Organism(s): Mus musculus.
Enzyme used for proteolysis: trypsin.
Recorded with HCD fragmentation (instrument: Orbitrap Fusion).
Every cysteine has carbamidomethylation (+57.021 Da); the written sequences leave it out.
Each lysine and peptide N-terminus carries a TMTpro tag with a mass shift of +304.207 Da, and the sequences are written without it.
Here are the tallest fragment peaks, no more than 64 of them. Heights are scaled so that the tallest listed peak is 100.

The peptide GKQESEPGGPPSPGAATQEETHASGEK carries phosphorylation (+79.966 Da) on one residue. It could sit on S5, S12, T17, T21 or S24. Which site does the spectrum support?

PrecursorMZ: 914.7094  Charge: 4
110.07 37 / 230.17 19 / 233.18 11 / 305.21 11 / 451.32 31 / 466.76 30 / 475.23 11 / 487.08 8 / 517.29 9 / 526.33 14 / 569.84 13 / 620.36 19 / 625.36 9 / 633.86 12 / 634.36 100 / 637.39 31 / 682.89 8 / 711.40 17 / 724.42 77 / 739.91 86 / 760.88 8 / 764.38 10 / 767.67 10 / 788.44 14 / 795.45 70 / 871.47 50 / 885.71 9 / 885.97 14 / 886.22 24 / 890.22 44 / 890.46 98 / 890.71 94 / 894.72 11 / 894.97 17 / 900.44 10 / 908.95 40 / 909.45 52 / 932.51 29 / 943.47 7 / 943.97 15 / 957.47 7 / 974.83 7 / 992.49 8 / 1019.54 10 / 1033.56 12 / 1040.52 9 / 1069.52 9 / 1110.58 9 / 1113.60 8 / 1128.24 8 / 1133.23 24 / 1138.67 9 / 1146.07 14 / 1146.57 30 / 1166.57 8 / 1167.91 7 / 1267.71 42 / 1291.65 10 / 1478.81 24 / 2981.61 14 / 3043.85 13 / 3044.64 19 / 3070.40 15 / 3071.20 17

It is on S12, making the peptide GKQESEPGGPPS(ph)PGAATQEETHASGEK. y11^2+ at 760.88 and y15^2+ at 908.95 can be matched with the modification on S12, but not with it on T17. Modification at S12 explains b6^2+ at 634.36, b9^2+ at 739.91 and b6 at 1267.71; modification at S5 does not. Take y15^2+ at 908.95, y7 at 1033.56 and y9 at 1291.65: this evidence fits S12 and not T21.

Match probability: 0.99
Fragment annotation:
451.32	y1 +K
637.39	y3 +GE
724.42	y4 +S
795.45	y5 +A
932.51	y6 +H
466.76	y6^2+
1033.56	y7 +T
517.29	y7^2+
1291.65	y9 +EE
760.88	y11^2+ +TQ
908.95	y15^2+
526.33	b4^2+
1138.67	b5 +S
569.84	b5^2+
1267.71	b6 +E
634.36	b6^2+
682.89	b7^2+ +P
711.40	b8^2+ +G
1478.81	b9 +G
739.91	b9^2+
788.44	b10^2+ +P
620.36	y3-NH3
900.44	y15-NH3^2+
943.47	y16-H3PO4^2+
1040.52	y18-H3PO4^2+
1146.07	y21-H3PO4^2+
625.36	b6-H2O^2+
871.47	b12-H3PO4^2+
890.22	precursor-H3PO4^4+
110.07	H immonium
305.21	tag ion
890.46	precursor-H3PO4^4+ iso1
890.71	precursor-H3PO4^4+ iso2
909.45	y15^2+ iso1
943.97	y16-H3PO4^2+ iso1
1146.57	y21-H3PO4^2+ iso1